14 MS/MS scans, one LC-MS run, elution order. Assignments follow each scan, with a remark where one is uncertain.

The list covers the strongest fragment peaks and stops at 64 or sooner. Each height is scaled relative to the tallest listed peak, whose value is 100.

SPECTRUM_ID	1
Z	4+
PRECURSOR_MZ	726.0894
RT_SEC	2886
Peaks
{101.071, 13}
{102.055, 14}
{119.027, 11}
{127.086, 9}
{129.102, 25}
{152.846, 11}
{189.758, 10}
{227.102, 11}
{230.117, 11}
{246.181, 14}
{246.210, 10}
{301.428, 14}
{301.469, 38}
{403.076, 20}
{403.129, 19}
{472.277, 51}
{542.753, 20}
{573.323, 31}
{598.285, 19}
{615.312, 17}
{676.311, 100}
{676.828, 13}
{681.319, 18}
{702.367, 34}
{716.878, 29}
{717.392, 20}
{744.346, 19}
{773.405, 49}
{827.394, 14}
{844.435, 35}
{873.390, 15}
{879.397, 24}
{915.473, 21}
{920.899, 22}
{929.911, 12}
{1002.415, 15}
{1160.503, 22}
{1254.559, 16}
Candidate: KAEGAGTEEEGTPKENETQAAAETPEVK
Probability correct: 90%
Close rivals: -
Error: -8.2 ppm
Identified fragments: 676.311 [y(26) 4+]; 472.277 [y(4)]; 773.405 [y(7)]; 844.435 [y(8)]; 702.367 [y(6)]; 573.323 [y(5)]; 129.102 [y(1)-H2O]; 879.397 [b(17) 2+]; 1160.503 [b(12)]; 920.899 [b(18)-H2O 2+]; 915.473 [y(9)]; 598.285 [b(7)-NH3]; 744.346 [b(8)]; 615.312 [b(7)]; 873.390 [b(9)]; 102.055 [Imm-E]; 246.181 [y(2)]; 101.071 [Imm-Q]; 929.911 [b(18) 2+]; 227.102 [int PE]

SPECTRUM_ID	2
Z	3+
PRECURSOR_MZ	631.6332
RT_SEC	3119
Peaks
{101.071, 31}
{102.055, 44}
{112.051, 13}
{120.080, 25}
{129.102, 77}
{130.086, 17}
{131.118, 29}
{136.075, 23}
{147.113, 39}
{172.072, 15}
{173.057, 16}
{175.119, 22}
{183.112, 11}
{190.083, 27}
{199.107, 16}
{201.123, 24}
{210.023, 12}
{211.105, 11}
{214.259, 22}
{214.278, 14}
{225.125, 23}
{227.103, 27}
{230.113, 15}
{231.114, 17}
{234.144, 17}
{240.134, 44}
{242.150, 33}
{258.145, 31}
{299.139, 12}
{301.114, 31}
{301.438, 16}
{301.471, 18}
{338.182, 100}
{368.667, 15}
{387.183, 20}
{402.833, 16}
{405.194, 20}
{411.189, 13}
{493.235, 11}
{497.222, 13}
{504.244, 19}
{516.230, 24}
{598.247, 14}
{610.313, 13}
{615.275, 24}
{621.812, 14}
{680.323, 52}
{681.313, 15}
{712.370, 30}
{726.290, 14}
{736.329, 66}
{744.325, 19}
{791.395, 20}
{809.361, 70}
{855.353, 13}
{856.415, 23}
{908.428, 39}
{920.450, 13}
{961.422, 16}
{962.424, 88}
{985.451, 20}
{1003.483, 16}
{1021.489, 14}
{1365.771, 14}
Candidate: LQEKGDGQEVEFQEEK
Probability correct: 90%
Close rivals: -
Error: -1.2 ppm
Identified fragments: 129.102 [y(1)-H2O]; 809.361 [y(6)]; 736.329 [b(13)-NH3 2+]; 680.323 [y(5)]; 102.055 [Imm-E]; 147.113 [y(1)]; 908.428 [y(7)]; 242.150 [b(2)]; 258.145 [y(2)-H2O]; 301.114 [int DGQ]; 101.071 [Imm-Q]; 120.080 [Imm-F]; 516.230 [y(4)-NH3]; 225.125 [b(2)-NH3]; 856.415 [b(8)]; 387.183 [y(3)-H2O]; 405.194 [y(3)]; 985.451 [b(9)]; 504.244 [int VEFQ]; 130.086 [y(1)-NH3]; 493.235 [b(9) 2+]

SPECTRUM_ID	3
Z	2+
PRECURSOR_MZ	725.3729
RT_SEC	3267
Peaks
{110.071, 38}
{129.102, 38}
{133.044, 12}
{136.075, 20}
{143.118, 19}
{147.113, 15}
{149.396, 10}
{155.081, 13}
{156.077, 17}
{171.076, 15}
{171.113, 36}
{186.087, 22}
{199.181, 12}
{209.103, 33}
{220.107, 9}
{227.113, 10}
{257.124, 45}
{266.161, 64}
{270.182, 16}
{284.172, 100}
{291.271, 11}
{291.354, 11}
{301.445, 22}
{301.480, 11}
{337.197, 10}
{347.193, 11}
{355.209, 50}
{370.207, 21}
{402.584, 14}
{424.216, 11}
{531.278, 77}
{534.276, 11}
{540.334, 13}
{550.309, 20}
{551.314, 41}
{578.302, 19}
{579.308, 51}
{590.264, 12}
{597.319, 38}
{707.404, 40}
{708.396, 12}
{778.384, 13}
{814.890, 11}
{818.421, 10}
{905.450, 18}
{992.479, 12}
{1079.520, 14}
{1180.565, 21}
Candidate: VAVTSSSSSIPSAEK
Probability correct: 99%
Close rivals: -
Error: -3.2 ppm
Identified fragments: 531.278 [y(5)]; 129.102 [y(1)-H2O]; 171.113 [b(2)]; 1180.565 [y(12)]; 143.118 [a(2)]; 905.450 [y(9)]; 270.182 [b(3)]; 147.113 [y(1)]; 1079.520 [y(11)]; 992.479 [y(10)]; 347.193 [y(3)]; 818.421 [y(8)]

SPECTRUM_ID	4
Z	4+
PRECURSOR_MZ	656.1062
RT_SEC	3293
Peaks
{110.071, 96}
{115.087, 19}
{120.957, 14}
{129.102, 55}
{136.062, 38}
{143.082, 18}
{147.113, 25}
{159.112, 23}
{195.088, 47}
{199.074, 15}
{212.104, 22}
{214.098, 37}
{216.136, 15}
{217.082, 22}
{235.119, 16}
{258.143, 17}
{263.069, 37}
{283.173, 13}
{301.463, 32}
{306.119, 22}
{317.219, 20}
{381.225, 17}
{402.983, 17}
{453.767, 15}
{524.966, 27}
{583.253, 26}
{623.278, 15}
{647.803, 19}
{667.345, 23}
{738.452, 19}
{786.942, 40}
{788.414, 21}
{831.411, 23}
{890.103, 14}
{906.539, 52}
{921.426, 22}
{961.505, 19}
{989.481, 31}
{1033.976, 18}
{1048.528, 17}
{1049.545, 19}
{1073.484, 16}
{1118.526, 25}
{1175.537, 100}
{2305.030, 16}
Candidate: KDDSHPAGLKPPEGASKPAGAPIVGPK
Probability correct: 60%
Close rivals: -
Identified fragments: 110.071 [Imm-H]; 129.102 [y(1)-H2O]; 906.539 [y(10)]; 195.088 [b(5) 3+]; 786.942 [y(17) 2+]; 524.966 [y(17) 3+]; 583.253 [b(5)]; 147.113 [y(1)]; 921.426 [b(9)]; 1049.545 [b(10)]; 738.452 [y(8)]; 453.767 [y(10) 2+]; 216.136 [a(2)]

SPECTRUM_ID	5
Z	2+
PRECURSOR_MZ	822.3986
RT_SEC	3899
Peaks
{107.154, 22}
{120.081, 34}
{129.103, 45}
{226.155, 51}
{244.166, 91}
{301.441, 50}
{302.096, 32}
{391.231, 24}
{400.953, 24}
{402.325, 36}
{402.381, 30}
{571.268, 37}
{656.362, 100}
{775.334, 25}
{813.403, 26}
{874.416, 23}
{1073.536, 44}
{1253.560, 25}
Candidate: KPTEDPANDAVDFPK
Probability correct: 90%
Close rivals: -
Error: -0.7 ppm
Identified fragments: 244.166 [y(2)]; 226.155 [b(2)]; 129.103 [y(1)-H2O]; 1073.536 [y(10)]; 571.268 [b(5)]; 120.081 [Imm-F]; 813.403 [precursor-H2O 2+]; 1253.560 [b(12)]; 391.231 [y(3)]

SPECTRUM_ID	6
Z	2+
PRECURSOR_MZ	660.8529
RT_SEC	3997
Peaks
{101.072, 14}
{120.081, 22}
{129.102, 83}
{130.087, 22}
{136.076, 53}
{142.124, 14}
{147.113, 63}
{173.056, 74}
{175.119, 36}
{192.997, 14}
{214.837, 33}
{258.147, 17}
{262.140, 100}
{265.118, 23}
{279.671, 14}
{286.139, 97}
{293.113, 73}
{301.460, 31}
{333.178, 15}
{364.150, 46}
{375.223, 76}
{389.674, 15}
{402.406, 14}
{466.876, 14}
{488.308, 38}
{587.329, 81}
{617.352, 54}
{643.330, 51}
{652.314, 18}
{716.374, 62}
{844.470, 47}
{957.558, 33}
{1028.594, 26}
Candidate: YEALKEPMIAR
Probability correct: 99%
Close rivals: -
Error: +0.4 ppm
Identified fragments: 587.329 [y(5)]; 293.113 [b(2)]; 716.374 [y(6)]; 136.076 [Imm-Y]; 844.470 [y(7)]; 364.150 [b(3)]; 175.119 [y(1)]; 957.558 [y(8)]; 1028.594 [y(9)]; 265.118 [a(2)]

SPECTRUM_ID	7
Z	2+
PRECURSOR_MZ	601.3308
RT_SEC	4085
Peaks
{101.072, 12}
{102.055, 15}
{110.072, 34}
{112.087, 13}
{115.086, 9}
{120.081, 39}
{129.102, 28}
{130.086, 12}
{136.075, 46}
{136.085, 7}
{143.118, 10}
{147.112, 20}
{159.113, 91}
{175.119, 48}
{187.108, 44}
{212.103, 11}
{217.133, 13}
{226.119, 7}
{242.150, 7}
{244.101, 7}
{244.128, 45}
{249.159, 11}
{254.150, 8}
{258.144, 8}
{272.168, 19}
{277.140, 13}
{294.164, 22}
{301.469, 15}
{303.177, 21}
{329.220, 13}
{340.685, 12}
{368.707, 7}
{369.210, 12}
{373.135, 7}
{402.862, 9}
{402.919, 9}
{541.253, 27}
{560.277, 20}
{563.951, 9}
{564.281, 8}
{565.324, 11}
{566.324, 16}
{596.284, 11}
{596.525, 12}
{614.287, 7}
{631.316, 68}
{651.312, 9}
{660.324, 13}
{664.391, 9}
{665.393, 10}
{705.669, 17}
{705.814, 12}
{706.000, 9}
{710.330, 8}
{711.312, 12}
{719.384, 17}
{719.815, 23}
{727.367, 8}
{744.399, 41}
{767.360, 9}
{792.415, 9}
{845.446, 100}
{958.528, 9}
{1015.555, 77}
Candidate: SVGLTLAQEQR
Probability correct: 99%
Close rivals: -
Error: +0.7 ppm
Identified fragments: 845.446 [y(7)]; 159.113 [a(2)]; 1015.555 [y(9)]; 631.316 [y(5)]; 175.119 [y(1)]; 244.128 [b(3)]; 187.108 [b(2)]; 744.399 [y(6)]; 303.177 [y(2)]; 560.277 [y(4)]; 102.055 [Imm-E]; 112.087 [Imm-R-NH3]; 101.072 [Imm-Q]; 958.528 [y(8)]; 727.367 [y(6)-NH3]; 226.119 [b(3)-H2O]; 614.287 [y(5)-NH3]

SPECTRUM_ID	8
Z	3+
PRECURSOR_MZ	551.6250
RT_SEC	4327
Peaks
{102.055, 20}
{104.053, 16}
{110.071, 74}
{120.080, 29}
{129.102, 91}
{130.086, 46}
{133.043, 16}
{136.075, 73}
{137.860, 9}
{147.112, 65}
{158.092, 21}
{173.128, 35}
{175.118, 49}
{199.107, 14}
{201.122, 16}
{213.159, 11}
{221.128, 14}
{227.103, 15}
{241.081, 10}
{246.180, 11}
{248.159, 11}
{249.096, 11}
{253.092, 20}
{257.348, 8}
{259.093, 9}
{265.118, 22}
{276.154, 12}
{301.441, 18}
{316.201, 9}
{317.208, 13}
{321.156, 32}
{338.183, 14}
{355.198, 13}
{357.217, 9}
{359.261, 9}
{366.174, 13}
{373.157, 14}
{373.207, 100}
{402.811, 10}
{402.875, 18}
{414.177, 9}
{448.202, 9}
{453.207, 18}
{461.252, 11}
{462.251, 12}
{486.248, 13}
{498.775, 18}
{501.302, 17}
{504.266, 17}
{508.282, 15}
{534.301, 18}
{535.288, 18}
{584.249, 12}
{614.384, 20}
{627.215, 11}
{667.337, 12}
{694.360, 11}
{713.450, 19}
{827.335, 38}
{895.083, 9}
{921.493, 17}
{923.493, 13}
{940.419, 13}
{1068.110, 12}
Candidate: SIHDMENIVIKPEK
Probability correct: 99%
Close rivals: -
Error: -4.3 ppm
Identified fragments: 373.207 [y(3)]; 129.102 [y(1)-H2O]; 110.071 [Imm-H]; 147.112 [y(1)]; 130.086 [y(1)-NH3]; 827.335 [b(7)]; 173.128 [a(2)]; 614.384 [y(5)]; 102.055 [Imm-E]; 713.450 [y(6)]; 453.207 [b(4)]; 501.302 [y(4)]; 104.053 [Imm-M]; 201.122 [b(2)]; 338.183 [b(3)]; 940.419 [b(8)]; 366.174 [int IHD]; 355.198 [y(3)-H2O]; 584.249 [b(5)]; 276.154 [y(2)]; 414.177 [b(7) 2+]

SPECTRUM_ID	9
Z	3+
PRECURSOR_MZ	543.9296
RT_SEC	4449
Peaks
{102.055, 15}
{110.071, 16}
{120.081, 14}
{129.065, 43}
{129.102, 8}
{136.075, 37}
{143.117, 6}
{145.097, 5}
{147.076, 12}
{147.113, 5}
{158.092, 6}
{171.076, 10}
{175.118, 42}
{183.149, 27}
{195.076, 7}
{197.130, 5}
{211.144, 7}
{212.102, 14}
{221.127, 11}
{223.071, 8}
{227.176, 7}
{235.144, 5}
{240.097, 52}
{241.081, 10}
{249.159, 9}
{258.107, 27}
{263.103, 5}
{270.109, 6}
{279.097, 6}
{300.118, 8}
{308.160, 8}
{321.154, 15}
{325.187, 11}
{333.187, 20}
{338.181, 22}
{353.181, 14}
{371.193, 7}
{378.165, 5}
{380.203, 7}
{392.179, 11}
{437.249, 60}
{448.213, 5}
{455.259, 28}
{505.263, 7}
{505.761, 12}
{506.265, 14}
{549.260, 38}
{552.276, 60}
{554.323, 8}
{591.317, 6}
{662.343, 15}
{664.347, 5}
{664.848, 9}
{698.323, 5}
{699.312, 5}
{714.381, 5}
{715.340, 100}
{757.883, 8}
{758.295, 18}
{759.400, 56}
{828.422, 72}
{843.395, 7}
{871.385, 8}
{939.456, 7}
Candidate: AQHGFC[+57.0215]GIPITDTGR
Probability correct: 99%
Close rivals: -
Error: -3.6 ppm
Identified fragments: 759.400 [y(7)]; 175.118 [y(1)]; 549.260 [y(5)]; 333.187 [y(3)]; 758.295 [b(7)]; 110.071 [Imm-H]; 662.343 [y(6)]; 120.081 [Imm-F]; 871.385 [b(8)]; 371.193 [y(7)-H2O 2+]; 380.203 [y(7) 2+]; 843.395 [a(8)]; 158.092 [y(1)-NH3]; 448.213 [y(4)]
Probably mixed in: EQIYDVYR, charge 2, m/z 543.27; its peaks: 258.107 [b(2)]; 338.181 [y(2)]; 437.249 [y(3)]; 552.276 [y(4)]; 715.340 [y(5)]; 828.422 [y(6)]

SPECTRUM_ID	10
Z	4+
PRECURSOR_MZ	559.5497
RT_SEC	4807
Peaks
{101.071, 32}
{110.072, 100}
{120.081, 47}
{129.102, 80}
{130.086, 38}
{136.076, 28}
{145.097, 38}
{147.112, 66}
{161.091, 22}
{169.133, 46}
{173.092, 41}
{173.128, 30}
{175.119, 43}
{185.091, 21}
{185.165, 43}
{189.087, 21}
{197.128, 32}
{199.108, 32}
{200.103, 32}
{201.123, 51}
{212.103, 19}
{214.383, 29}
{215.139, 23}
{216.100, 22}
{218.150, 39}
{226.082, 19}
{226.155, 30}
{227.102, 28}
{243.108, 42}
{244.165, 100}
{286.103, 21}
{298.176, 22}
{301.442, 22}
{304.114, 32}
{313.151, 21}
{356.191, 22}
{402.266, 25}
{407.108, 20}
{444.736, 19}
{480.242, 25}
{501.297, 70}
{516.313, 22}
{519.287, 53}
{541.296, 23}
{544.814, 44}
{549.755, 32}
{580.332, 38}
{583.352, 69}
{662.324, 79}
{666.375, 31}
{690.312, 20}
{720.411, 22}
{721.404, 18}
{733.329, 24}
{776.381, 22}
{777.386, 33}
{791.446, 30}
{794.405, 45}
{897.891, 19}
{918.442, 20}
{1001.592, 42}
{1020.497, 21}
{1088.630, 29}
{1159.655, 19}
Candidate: TSDIFGSPVTAASPLAHPNKPK
Probability correct: 99%
Close rivals: -
Error: +0.1 ppm
Identified fragments: 110.072 [Imm-H]; 244.165 [y(2)]; 129.102 [y(1)-H2O]; 501.297 [y(9) 2+]; 583.352 [y(5)]; 147.112 [y(1)]; 120.081 [Imm-F]; 544.814 [y(10) 2+]; 1001.592 [y(9)]; 580.332 [y(11) 2+]; 130.086 [y(1)-NH3]; 304.114 [b(3)]; 666.375 [y(13) 2+]; 226.155 [y(2)-H2O]; 791.446 [y(7)]; 1088.630 [y(10)]; 161.091 [a(2)]; 720.411 [y(6)]; 298.176 [int PVT]; 189.087 [b(2)]; 286.103 [b(3)-H2O]; 690.312 [b(7)-H2O]; 1159.655 [y(11)]

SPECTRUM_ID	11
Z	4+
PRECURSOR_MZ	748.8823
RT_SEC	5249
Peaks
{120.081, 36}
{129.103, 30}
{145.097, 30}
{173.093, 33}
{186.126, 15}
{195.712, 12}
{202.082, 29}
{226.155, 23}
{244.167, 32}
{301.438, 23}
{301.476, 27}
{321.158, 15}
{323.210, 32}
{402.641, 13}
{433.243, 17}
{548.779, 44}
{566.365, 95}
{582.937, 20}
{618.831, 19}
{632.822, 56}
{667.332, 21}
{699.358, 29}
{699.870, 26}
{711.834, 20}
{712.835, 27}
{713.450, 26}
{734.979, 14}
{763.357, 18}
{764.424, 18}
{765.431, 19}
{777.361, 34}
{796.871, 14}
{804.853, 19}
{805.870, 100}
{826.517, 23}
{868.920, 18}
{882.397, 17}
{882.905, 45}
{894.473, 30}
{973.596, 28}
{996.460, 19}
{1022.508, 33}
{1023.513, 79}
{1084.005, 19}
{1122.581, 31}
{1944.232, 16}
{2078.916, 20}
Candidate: RVGRPC[+57.0215]PIC[+57.0215]PAC[+57.0215]EGPGPSAFIFPPKPK
Probability correct: 90%
Close rivals: -
Error: -1.1 ppm
Identified fragments: 805.870 [b(14) 2+]; 566.365 [y(5)]; 632.822 [b(11) 2+]; 882.905 [b(16) 2+]; 548.779 [b(9) 2+]; 120.081 [b(2)-NH3 2+]; 777.361 [b(13) 2+]; 244.167 [y(2)]; 323.210 [int PPK]; 129.103 [y(1)-H2O]; 973.596 [y(8)]; 712.835 [b(12) 2+]; 826.517 [y(7)]; 226.155 [y(2)-H2O]; 1084.005 [b(20) 2+]; 796.871 [b(14)-H2O 2+]

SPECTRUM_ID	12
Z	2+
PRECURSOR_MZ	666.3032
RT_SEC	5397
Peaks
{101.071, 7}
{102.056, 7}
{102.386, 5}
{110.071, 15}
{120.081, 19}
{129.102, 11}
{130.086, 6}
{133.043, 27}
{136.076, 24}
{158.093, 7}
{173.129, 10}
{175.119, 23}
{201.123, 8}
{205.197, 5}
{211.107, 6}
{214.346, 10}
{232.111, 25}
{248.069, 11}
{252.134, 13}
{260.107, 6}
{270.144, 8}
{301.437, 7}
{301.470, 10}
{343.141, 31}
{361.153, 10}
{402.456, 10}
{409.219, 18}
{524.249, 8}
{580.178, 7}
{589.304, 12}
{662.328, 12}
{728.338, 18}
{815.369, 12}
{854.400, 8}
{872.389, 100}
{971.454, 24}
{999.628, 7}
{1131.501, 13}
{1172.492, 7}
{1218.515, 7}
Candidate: LSC[+57.0215]VGSGFDFSR
Probability correct: 99%
Close rivals: -
Error: -4.3 ppm
Identified fragments: 872.389 [y(8)]; 343.141 [b(3)-H2O]; 133.043 [Imm-C(cam)]; 232.111 [int C[+57.0215]V-CO]; 971.454 [y(9)]; 175.119 [y(1)]; 120.081 [Imm-F]; 728.338 [y(6)]; 409.219 [y(3)]; 1131.501 [y(10)]; 815.369 [y(7)]; 248.069 [int SC[+57.0215]]; 361.153 [b(3)]; 173.129 [a(2)]; 201.123 [b(2)]; 524.249 [y(4)]; 158.093 [y(1)-NH3]; 1218.515 [y(11)]; 260.107 [int C[+57.0215]V]

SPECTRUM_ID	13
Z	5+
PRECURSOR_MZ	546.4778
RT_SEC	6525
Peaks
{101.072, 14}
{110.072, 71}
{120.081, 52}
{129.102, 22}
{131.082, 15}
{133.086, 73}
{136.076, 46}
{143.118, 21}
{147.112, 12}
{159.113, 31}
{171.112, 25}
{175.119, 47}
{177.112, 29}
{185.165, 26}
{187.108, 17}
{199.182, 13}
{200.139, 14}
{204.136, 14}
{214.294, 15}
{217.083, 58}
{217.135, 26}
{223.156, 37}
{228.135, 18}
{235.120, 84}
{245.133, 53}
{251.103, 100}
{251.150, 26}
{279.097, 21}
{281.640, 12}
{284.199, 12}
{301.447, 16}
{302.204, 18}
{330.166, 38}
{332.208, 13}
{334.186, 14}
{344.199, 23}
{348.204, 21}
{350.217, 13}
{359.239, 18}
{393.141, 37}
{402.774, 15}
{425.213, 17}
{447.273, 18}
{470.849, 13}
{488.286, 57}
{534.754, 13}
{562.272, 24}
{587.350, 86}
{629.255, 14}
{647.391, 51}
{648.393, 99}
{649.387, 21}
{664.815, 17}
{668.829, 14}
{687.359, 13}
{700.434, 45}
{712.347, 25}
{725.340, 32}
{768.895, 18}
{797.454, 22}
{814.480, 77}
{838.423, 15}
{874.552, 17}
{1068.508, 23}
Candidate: VPHIPFGSSVHIEPYTELYHYSR
Probability correct: 90%
Close rivals: -
Error: +3.0 ppm
Identified fragments: 110.072 [Imm-H]; 120.081 [Imm-F]; 175.119 [y(1)]; 136.076 [Imm-Y]; 725.340 [y(5)]; 562.272 [y(4)]; 1068.508 [y(8)]; 348.204 [int PHI]; 447.273 [b(4)]; 425.213 [y(3)]; 664.815 [y(10) 2+]; 838.423 [y(6)]; 334.186 [b(3)]; 534.754 [y(8) 2+]; 350.217 [int VHI]; 281.640 [y(4) 2+]

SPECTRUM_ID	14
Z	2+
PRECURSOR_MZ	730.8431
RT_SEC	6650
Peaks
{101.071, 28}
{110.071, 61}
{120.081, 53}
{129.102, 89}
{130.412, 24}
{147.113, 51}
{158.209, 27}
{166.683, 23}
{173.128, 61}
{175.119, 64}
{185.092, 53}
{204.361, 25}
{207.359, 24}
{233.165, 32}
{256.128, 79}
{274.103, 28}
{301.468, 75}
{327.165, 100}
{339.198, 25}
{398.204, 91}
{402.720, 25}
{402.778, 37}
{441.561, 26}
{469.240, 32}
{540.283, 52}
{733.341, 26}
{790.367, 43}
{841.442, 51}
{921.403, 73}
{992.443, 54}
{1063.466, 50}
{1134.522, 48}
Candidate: [+42.0106]-AAAAAAAMAEQESAR
Probability correct: 99%
Close rivals: -
Error: -0.6 ppm
Identified fragments: 327.165 [b(4)]; 398.204 [b(5)]; 256.128 [b(3)]; 921.403 [y(8)]; 175.119 [y(1)]; 992.443 [y(9)]; 185.092 [b(2)]; 540.283 [b(7)]; 1134.522 [y(11)]; 790.367 [y(7)]; 469.240 [b(6)]; 101.071 [Imm-Q]

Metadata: The sample was obtained from Sus scrofa domesticus. The digestion used trypsin. Run on Q Exactive HF, fragmented with HCD.